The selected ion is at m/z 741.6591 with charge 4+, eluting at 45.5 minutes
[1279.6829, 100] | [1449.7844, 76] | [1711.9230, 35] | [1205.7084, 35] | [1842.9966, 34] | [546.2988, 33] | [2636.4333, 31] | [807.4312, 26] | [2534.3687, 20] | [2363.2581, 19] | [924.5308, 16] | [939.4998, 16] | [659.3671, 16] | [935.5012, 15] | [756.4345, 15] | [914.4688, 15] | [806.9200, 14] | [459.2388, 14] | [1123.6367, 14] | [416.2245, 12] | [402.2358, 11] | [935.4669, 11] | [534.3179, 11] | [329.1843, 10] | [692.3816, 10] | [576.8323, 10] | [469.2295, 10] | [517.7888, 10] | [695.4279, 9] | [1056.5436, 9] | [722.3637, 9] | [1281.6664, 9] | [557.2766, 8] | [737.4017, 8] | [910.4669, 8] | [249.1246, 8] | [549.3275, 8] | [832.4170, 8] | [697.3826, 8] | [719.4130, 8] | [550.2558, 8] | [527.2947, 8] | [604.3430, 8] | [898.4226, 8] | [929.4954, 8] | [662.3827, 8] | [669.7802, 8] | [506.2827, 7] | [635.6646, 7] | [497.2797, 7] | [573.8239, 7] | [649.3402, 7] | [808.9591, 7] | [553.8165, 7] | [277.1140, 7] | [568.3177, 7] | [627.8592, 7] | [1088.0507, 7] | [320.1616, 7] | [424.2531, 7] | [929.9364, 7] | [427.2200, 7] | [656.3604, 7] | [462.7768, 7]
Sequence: SLQTGLRPTGIQVYGLPELEAHAPFLR
Posterior probability: 90%
Mods: none
Formula: C135H215N37O38
Calculated monoisotopic mass: 2962.6029 Da
Error: +1.5 ppm
Intensity explained: 36%
Backbone bonds with an ion: 9 of 26
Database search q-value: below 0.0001
Species: Caulobacter vibrioides
Fragment annotation:
[1279.6829, 100] <y11> | [1449.7844, 76] <y13> | [1711.9230, 35] <y15> | [1205.7084, 35] <unassigned> | [1842.9966, 34] <unassigned> | [546.2988, 33] <unassigned> | [2636.4333, 31] <unassigned> | [807.4312, 26] <unassigned> | [2534.3687, 20] <y23> | [2363.2581, 19] <unassigned> | [924.5308, 16] <unassigned> | [939.4998, 16] <unassigned> | [659.3671, 16] <unassigned> | [935.5012, 15] <unassigned> | [756.4345, 15] <b7> | [914.4688, 15] <unassigned> | [806.9200, 14] <y14²⁺> | [459.2388, 14] <unassigned> | [1123.6367, 14] <unassigned> | [416.2245, 12] <unassigned> | [402.2358, 11] <unassigned> | [935.4669, 11] <unassigned> | [534.3179, 11] <unassigned> | [329.1843, 10] <b3> | [692.3816, 10] <unassigned> | [576.8323, 10] <unassigned> | [469.2295, 10] <int PELE> | [517.7888, 10] <unassigned> | [695.4279, 9] <unassigned> | [1056.5436, 9] <unassigned> | [722.3637, 9] <unassigned> | [1281.6664, 9] <unassigned> | [557.2766, 8] <unassigned> | [737.4017, 8] <prec-NH3⁴⁺> | [910.4669, 8] <unassigned> | [249.1246, 8] <unassigned> | [549.3275, 8] <unassigned> | [832.4170, 8] <unassigned> | [697.3826, 8] <unassigned> | [719.4130, 8] <unassigned> | [550.2558, 8] <unassigned> | [527.2947, 8] <y9²⁺> | [604.3430, 8] <unassigned> | [898.4226, 8] <unassigned> | [929.4954, 8] <unassigned> | [662.3827, 8] <unassigned> | [669.7802, 8] <unassigned> | [506.2827, 7] <b10²⁺> | [635.6646, 7] <unassigned> | [497.2797, 7] <b10-H2O²⁺> | [573.8239, 7] <unassigned> | [649.3402, 7] <unassigned> | [808.9591, 7] <unassigned> | [553.8165, 7] <b11-H2O²⁺> | [277.1140, 7] <unassigned> | [568.3177, 7] <unassigned> | [627.8592, 7] <unassigned> | [1088.0507, 7] <unassigned> | [320.1616, 7] <int VYG> | [424.2531, 7] <unassigned> | [929.9364, 7] <unassigned> | [427.2200, 7] <unassigned> | [656.3604, 7] <unassigned> | [462.7768, 7] <unassigned>

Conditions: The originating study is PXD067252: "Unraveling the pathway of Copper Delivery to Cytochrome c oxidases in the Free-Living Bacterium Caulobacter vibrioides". Sample species: Caulobacter vibrioides NA1000. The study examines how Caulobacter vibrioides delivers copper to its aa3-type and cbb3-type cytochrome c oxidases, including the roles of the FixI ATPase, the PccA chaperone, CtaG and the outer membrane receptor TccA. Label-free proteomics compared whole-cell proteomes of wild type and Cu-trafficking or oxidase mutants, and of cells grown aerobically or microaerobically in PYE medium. Sample details: strain: NA1000; material: whole cells. Enzyme: trypsin. Spectra were acquired on timsTOF Pro.